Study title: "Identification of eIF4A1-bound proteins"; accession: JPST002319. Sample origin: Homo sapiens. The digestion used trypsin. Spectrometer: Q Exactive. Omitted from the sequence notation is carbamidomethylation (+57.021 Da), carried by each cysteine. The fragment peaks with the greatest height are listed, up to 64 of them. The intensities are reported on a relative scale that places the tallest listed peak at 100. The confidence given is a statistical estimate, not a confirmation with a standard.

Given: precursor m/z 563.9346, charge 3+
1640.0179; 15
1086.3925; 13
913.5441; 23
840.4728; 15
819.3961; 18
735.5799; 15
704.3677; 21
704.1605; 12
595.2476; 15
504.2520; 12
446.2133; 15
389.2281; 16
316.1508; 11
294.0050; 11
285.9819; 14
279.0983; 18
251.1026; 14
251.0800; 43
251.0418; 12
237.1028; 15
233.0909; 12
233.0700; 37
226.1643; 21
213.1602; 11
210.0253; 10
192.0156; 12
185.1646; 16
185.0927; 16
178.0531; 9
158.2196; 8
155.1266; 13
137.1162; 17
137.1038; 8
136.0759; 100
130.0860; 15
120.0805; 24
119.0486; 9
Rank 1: TTGFGMIYDSLDYAK[+8.0142]
Match probability: 99%
Also possible: none
Formula: C70[13C]6H112N14[15N]2O25S | Monoisotopic mass: 1688.7847 Da | Bond coverage: 7 of 14 | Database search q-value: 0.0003 | Taxon: Homo sapiens | Residues whose order the peaks leave open: T1-M6, I7-Y8, S10-L11
Peak identities: 120.0805 immonium F; 136.0759 immonium Y; 137.1162 y1-H2O; 155.1266 y1; 185.0927 b2-H2O; 226.1643 y2; 316.1508 internal DSL; 389.2281 y3; 504.2520 y4; 595.2476 b6; 704.3677 y6; 819.3961 y7